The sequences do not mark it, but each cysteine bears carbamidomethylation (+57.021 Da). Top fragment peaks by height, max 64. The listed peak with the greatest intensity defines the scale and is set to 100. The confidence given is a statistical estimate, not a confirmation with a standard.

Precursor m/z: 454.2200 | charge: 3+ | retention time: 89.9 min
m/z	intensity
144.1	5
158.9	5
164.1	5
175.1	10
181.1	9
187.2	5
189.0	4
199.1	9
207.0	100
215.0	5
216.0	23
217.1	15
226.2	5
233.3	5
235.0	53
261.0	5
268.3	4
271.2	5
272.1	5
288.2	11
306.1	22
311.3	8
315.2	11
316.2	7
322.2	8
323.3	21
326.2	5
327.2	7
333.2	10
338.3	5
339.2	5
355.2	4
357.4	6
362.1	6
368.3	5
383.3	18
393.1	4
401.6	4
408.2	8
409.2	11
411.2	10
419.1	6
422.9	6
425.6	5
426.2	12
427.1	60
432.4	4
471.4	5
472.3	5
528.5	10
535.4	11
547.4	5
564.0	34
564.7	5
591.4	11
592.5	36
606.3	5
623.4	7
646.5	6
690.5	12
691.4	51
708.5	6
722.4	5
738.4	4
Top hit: SFAMADDPTHLR
Assignment confidence: 0.99
Modifications: none | Elemental formula: C58H89N17O19S | Theoretical neutral mass: 1359.6241 Da | Precursor error: +10.3 ppm | Share of listed intensity explained: 41% | Cleavages seen: 5 of 11 | Precursor neutral mass: 1359.638 Da | Residues whose order the peaks leave open: S1-F2, M4-A5, D6-H10
Identified fragments:
- 207.0: a(2)
- 427.1: y(7)(2+)
- 235.0: b(2)
- 564.0: y(10)(2+)
- 306.1: b(3)
- 409.2: b(8)-H2O(2+) or a(4)
- 288.2: y(2)
- 175.1: y(1)
- 528.5: y(9)(2+) or b(10)-H2O(2+)
- 408.2: y(3)-NH3

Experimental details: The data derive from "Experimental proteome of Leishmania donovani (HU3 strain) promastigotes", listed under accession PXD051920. The sample originates from Leishmania donovani. Sample details: strain: HU3; material: promastigote cells; time: mid-logarithmic growth phase; medium: RPMI with 10% fetal bovine serum and hemin. Protease for the digest: trypsin. The instrument used was LTQ Orbitrap Velos. Fragment m/z values are accurate only to about 0.5.